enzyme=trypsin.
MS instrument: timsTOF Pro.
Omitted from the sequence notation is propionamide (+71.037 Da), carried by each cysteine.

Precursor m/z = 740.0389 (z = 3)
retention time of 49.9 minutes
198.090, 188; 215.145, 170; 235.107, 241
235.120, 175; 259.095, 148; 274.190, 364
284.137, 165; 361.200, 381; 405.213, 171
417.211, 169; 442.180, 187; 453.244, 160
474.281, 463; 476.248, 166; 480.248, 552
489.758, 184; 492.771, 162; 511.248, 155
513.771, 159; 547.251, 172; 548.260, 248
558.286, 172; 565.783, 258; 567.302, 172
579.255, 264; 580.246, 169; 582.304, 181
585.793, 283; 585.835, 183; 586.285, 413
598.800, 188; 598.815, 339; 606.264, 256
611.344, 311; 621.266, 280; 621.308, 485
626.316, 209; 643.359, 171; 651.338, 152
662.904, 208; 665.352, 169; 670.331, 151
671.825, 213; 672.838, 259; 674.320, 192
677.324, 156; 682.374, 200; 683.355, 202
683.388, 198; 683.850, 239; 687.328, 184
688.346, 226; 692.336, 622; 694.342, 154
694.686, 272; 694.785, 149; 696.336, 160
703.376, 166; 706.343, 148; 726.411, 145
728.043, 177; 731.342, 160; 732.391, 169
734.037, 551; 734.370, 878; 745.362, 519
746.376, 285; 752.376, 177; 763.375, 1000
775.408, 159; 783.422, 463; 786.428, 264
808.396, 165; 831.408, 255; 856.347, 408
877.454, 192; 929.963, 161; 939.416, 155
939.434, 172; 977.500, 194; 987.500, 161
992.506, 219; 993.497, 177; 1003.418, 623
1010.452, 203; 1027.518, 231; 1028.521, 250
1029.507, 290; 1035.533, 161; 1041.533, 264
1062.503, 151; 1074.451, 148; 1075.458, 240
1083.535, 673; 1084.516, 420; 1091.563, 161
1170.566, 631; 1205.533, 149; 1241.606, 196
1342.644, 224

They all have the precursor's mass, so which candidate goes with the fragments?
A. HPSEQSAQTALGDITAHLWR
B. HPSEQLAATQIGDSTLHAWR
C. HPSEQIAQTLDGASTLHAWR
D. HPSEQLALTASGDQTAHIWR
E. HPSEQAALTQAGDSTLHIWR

Option: D; peptide: HPSEQLALTASGDQTAHIWR. Number of matched b and y ions: 8 for A, 8 for B, 8 for C, 18 for D and 7 for E.

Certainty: 99%
Assignments: 235.120 -> b2; 361.200 -> y2; 474.281 -> y3; 480.248 -> b9-H2O²⁺; 579.255 -> b5; 585.793 -> y10²⁺; 611.344 -> y4; 621.308 -> y11²⁺; 626.316 -> int PSEQLA; 665.352 -> y5-NH3; 671.825 -> y12²⁺; 674.320 -> b6-H2O; 682.374 -> y5; 692.336 -> b6; 734.037 -> prec-H2O³⁺; 734.370 -> prec-NH3³⁺; 745.362 -> b7-H2O; 763.375 -> b7; 783.422 -> y6; 977.500 -> b9; 992.506 -> y18²⁺; 1083.535 -> y9; 1170.566 -> y10; 1241.606 -> y11; 1342.644 -> y12